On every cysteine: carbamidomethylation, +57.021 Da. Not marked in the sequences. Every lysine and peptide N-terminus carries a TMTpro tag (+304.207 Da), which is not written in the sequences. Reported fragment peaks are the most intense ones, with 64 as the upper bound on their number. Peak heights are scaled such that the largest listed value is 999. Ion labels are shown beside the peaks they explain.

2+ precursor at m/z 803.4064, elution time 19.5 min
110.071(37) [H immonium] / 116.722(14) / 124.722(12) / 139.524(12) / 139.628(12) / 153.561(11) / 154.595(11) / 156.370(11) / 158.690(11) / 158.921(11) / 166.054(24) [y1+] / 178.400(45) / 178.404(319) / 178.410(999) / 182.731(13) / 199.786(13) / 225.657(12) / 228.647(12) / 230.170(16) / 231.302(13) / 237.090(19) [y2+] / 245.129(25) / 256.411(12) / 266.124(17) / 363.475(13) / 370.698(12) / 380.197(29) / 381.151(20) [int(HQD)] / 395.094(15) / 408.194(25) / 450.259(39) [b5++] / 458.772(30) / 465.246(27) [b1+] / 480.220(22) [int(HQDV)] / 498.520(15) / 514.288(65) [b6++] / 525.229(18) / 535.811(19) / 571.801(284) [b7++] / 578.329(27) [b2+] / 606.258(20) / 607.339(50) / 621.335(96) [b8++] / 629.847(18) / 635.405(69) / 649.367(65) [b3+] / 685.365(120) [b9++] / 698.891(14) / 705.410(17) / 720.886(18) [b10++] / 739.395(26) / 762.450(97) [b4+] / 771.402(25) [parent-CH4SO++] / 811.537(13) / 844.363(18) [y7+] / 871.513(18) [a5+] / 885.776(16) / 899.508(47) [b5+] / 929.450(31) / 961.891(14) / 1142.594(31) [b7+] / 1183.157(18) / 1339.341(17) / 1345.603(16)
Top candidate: CLALHQDVQAM[Oxidation] 99%
Mods: oxidation on M11
Calculated mass: 1604.7975 Da
Cleavages seen: 10 of 10
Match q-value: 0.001
Peptide ends: one end was not made by the enzyme
Order not fixed by the main ion series: none

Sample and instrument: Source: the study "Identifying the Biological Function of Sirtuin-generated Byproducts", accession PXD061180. Origin (species): Homo sapiens. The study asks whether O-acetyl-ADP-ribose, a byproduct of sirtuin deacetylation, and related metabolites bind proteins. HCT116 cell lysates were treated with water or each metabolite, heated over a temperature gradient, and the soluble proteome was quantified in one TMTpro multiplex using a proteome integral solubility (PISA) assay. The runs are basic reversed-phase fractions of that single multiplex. Conditions of this sample: strain: HCT116; material: cell lysate; extract: soluble fraction after 48-58 °C heat gradient; multiplexed treatments: water control, O-acetyl-ADP-ribose, ADP-ribose, nicotinamide, NAD, AMP (1 mM each). Digestion was done with trypsin. Fragmentation by HCD; spectra measured on Orbitrap Fusion Lumos.